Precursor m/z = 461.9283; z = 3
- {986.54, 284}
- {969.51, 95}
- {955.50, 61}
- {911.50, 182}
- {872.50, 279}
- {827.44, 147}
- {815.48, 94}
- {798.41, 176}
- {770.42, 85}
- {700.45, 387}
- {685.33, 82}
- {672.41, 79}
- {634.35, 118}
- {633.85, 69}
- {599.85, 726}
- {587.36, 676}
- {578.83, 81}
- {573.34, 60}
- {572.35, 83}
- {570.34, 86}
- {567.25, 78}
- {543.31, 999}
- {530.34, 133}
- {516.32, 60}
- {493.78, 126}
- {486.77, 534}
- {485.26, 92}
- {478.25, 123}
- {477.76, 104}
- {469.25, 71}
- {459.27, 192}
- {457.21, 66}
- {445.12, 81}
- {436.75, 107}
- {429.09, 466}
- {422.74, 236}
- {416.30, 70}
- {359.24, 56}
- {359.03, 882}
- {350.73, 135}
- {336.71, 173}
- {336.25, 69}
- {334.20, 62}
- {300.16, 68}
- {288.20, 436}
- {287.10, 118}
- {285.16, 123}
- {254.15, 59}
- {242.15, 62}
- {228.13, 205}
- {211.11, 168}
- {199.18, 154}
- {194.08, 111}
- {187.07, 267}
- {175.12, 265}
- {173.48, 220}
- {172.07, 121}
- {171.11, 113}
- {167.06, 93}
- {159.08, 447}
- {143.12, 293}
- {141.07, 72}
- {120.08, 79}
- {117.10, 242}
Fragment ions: 416.30 is y(3) +LRK, 530.34 is y(4) +N, 587.36 is y(5) +G, 700.45 is y(6) +I, 350.73 is y(6)²⁺, 815.48 is y(7) +D, 872.50 is y(8) +G, 436.75 is y(8)²⁺, 986.54 is y(9) +N, 493.78 is y(9)²⁺, 578.83 is y(11)²⁺ +GL, 228.13 is b(2) +VQ, 285.16 is b(3) +G, 969.51 is y(9)-NH3, 485.26 is y(9)-NH3²⁺, 633.85 is y(12)-H2O²⁺, 634.35 is y(12)-NH3²⁺, 211.11 is b(2)-NH3, 287.10 is int NGD
Putative peptide: VQGLNGDIGNLRK (0.99)
Chemical formula: C58H102N20O19 | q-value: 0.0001 | Source protein: Uncharacterized protein (DVU_0851, Q72DS8) | Location: 152-164 | Organism: Nitratidesulfovibrio vulgaris | Observed mass: 1382.763 Da | Order not shown by the fragments: V1-Q2, L11-K13

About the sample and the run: The sample comes from Nitratidesulfovibrio vulgaris str. Hildenborough. Recorded for this sample: strain: Hildenborough DSM 644; material: whole cell pellet; treatment: no sulfamethoxazole; dose: 0 µM; medium: hydrogen, acetate, sulfate; time: day 31, late stationary phase; extract: tryptic digest of crude extract. Proteins were subjected to digestion with trypsin. Fragment spectra were generated by HCD and measured on Orbitrap Fusion.